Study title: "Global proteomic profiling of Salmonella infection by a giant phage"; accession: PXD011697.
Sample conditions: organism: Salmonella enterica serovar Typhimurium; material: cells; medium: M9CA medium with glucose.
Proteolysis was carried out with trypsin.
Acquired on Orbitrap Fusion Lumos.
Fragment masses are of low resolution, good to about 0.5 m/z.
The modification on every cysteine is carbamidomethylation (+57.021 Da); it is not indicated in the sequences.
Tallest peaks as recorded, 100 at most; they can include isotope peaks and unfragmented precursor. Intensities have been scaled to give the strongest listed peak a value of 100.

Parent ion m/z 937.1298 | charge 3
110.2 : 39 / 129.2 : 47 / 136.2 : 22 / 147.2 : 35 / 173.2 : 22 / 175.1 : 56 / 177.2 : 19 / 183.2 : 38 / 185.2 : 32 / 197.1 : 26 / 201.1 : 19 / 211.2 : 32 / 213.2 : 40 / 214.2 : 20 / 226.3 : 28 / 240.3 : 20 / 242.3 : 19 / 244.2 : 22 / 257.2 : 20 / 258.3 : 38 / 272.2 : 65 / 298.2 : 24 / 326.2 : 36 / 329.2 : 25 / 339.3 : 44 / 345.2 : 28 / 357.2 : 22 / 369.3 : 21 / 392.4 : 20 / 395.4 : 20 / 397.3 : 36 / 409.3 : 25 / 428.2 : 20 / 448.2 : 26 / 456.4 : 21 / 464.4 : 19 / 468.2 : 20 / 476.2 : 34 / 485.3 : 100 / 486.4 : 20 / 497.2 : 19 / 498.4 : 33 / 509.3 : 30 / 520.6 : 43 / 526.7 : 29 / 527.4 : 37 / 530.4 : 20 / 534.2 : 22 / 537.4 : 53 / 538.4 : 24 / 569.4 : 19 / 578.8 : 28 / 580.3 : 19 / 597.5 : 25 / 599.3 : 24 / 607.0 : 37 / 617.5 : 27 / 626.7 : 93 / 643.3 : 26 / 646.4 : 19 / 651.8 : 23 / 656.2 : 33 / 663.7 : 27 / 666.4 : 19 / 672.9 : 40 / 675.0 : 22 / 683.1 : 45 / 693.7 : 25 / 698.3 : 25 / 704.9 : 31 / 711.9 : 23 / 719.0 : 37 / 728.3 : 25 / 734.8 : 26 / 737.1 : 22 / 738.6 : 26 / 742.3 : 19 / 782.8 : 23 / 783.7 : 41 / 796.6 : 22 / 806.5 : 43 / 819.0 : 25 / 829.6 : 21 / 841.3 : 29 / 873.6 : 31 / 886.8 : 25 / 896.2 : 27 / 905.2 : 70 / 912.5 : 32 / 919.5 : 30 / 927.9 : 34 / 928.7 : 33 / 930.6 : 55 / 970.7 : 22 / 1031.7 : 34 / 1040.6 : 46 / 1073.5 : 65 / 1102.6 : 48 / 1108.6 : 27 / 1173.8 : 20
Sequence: none found
Observed mass: 2808.368 Da